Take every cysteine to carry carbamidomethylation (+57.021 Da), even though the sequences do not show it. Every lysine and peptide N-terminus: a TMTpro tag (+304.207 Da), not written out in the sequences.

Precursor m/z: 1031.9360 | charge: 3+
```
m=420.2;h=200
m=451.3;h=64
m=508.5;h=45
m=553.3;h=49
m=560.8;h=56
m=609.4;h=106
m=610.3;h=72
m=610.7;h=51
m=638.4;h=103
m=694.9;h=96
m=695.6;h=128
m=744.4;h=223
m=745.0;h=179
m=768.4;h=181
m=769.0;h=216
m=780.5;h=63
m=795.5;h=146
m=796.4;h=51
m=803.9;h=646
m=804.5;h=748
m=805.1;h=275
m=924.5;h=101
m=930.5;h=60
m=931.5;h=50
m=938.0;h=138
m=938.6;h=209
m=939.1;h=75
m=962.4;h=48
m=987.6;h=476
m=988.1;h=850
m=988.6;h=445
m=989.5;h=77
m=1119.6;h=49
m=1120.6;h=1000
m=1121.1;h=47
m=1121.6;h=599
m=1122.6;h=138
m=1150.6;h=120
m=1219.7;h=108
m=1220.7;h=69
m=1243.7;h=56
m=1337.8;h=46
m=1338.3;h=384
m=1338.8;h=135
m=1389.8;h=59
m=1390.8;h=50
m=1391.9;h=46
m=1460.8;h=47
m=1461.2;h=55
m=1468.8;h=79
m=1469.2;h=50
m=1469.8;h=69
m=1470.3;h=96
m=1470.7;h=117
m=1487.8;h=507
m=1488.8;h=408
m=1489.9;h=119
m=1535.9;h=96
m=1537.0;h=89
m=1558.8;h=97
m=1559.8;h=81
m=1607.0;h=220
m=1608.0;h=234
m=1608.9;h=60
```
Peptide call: N(deam)GKPVLGLFAPGNVPVEWTGK
Est. probability: 0.95
Modifications: deamidation on N1 | Mass error: +0.6 ppm | From protein: Alkaline phosphatase (KY5_4199c, A0A291QCJ4) | Position in protein: 258-278 | Order taken from the database: G2-V5, L6-G7, P11-N13, P15-V16
Annotation: 420.2 (b1), 451.3 (y1), 508.5 (y2), 553.3 (b5++), 560.8 (y7++), 609.4 (y3), 638.4 (b7++), 694.9 (b8++), 744.4 (y11++), 768.4 (b9++), 795.5 (y4), 796.4 (y4 13C), 804.5 (b10++), 924.5 (y5), 938.0 (b13++), 988.1 (b14++), 1120.6 (y7), 1150.6 (b17++), 1219.7 (y8), 1220.7 (y8 13C), 1337.8 (y20++), 1487.8 (y11), 1488.8 (y11 13C), 1535.9 (b9), 1537.0 (b9 13C), 1558.8 (y12), 1559.8 (y12 13C), 1607.0 (b10), 1608.0 (b10 13C)

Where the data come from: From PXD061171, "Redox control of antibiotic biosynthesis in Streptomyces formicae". Species: Streptomyces formicae. Sample details: material: whole-cell biomass; medium: SFM agar; time: 5 days growth. Enzyme: trypsin. MS2 spectra: CID, acquired on Orbitrap Eclipse. Fragment masses are of low resolution, good to about 0.5 m/z.